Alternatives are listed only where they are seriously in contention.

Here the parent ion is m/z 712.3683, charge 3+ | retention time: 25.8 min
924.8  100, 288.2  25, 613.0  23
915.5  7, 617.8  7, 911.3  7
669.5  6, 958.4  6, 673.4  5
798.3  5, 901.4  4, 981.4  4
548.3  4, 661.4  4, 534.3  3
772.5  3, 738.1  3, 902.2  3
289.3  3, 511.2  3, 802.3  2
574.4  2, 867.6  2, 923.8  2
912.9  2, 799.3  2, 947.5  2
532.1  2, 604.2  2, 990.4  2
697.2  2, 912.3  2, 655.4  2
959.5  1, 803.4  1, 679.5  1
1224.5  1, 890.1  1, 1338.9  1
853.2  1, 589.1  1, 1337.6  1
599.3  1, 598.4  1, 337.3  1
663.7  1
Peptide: [TMT6plex]-SGSIVVEGHELHEEDIR
Reliability: confident
Calculated mass: 2134.0858 Da
Precursor mass error: -1.3 ppm
Matched intensity: 83%
Backbone bonds with an ion: 11 of 16
Species: Mus musculus
Stretches of unproven order: S1-I4, E14-D15, I16-R17
Fragment assignments: y2 = 288.2 | b9 2+ = 548.3 | b4 = 574.4 | b10 2+ = 613.0 | y10 2+ = 617.8 | y5 = 661.4 | b11 2+ = 669.5 | b5 = 673.4 | b12 2+ = 738.1 | b6 = 772.5 | y6 = 798.3 | y6 13C = 799.3 | b13 2+ = 802.3 | b7 = 901.4 | b7 13C = 902.2 | y7 = 911.3 | y7 13C = 912.3 | b15-H2O 2+ = 915.5 | b15 2+ = 924.8 | b8 = 958.4 | b8 13C = 959.5

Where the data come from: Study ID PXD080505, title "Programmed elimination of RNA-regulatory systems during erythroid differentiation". The study's record names Homo sapiens and Mus musculus. Recorded for this sample: material: sorted blood reticulocytes; method: TMT multiplexed, SPS-MS3 with FAIMS; fraction: BPRP fraction 05. Digestion: trypsin. Fragmented by CID. Low-resolution MS/MS; allow 0.5 m/z on fragment masses.